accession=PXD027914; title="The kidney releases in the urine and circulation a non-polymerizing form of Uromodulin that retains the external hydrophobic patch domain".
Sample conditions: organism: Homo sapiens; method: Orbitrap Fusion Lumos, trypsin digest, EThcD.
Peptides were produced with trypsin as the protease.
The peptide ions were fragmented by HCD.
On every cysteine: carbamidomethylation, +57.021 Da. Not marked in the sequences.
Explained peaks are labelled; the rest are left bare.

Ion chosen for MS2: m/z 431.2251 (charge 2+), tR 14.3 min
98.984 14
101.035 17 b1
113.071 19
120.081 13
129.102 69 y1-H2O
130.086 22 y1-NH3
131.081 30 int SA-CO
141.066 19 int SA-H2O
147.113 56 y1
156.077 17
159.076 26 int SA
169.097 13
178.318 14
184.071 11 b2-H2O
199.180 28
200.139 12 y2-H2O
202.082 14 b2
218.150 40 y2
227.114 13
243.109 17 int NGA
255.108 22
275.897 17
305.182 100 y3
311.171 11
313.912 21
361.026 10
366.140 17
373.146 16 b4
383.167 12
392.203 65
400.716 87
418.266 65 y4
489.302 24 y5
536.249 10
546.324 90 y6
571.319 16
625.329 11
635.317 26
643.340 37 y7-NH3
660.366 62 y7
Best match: [Carbamyl]-GTNGAISAK
Chance of being right: 0.90
Mods: carbamylation on the N-terminus; Chemical formula: C34H60N12O14; Mass error: +0.5 ppm; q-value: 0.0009; Residues the ladder does not order: none